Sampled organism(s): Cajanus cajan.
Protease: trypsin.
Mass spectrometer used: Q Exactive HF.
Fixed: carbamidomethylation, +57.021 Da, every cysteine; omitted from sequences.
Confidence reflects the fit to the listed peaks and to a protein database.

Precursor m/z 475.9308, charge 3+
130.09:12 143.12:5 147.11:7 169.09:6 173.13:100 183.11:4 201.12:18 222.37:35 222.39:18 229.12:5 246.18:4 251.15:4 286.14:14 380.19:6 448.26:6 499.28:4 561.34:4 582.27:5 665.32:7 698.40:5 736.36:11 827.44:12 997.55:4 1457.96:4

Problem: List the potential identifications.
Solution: SLLDGIEHIAMVK (confidence 0.95); SILDGIEHIAMVK (confidence 0.05)

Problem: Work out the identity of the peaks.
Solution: y1 147.11, y2 246.18, y4 448.26, y5 561.34, y6 698.40, y7 827.44, y9 997.55, y9^2+ 499.28, b2 201.12, y1-NH3 130.09, b2-H2O 183.11, a2 173.13, internal LD 229.12, internal HI 251.15, internal LDG 286.14, internal IEH 380.19

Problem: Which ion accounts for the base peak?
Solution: m/z 173.13 is assigned as a2, that is, the first 2 residues (SL), charge 1+, minus CO.

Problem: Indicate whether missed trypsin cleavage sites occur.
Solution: None were missed.